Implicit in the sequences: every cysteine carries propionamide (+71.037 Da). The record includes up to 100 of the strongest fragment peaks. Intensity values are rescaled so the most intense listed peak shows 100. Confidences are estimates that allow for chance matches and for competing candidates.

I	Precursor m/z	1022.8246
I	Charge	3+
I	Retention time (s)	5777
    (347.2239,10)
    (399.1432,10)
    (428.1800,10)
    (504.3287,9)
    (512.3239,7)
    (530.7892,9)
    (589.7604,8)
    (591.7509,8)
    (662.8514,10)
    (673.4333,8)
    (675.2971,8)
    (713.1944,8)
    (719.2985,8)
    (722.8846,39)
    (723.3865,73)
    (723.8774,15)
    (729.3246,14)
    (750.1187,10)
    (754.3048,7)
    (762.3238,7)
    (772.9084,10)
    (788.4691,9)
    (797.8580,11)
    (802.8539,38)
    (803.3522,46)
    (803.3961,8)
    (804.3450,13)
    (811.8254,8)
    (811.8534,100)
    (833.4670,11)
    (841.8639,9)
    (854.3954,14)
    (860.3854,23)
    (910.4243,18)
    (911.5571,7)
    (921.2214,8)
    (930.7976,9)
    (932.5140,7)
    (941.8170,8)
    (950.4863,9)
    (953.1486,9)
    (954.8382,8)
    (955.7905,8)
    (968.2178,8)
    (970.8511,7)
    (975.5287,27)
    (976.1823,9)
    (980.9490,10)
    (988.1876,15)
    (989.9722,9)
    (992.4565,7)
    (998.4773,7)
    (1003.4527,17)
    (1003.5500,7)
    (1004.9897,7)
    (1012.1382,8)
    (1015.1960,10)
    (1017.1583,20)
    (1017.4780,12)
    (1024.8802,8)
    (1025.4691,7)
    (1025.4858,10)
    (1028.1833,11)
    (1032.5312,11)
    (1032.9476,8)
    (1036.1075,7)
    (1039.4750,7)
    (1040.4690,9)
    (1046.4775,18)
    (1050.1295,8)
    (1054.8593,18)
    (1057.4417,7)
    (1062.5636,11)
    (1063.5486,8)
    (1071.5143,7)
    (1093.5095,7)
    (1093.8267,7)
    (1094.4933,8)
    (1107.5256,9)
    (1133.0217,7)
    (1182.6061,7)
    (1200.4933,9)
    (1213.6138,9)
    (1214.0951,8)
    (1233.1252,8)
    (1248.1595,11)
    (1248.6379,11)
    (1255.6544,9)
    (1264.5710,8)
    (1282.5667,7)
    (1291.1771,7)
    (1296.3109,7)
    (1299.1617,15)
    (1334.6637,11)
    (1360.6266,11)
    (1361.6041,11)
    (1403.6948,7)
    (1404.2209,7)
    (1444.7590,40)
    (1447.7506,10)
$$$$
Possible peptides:
  SCHGWVLGEHGDSSVPVWSGMNVAGVSLK 0.90
Monoisotopic mass: 3065.4488 Da
Share of listed intensity explained: 38%
Backbone bonds with an ion: 13 of 28
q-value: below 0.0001
Protein: L-lactate dehydrogenase A chain (LDHA, P00338)
Position in protein: 184-212
Neutral mass: 3065.452 Da
Termini: one end was not made by the enzyme
Peaks accounted for:
- y3, 347.2239
- b3, 399.1432
- y7, 673.4333
- b12^2, 675.2971
- y14^2, 722.8846
- b14^2, 762.3238
- b15-18^2, 802.8539
- b15-18^2 isotope, 803.3522
- b15^2, 811.8534
- b7, 854.3954
- b16^2, 860.3854
- y10, 975.5287
- y20-18^2, 1004.9897
- parent-17^3, 1017.1583
- b9, 1040.4690
- b19^2, 1046.4775
- y11, 1062.5636
- y12, 1248.6379
- b24^2, 1282.5667
- y26^2, 1334.6637
- b26^2, 1360.6266
- y14, 1444.7590

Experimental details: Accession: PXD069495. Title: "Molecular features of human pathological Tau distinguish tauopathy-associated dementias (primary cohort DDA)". Sample source (organism): Homo sapiens. Conditions of this sample: material: cerebral cortex; clinical group: chronic traumatic encephalopathy; extract: sarkosyl-insoluble fraction. The peptides come from proteins digested with trypsin. Data acquired on timsTOF Pro.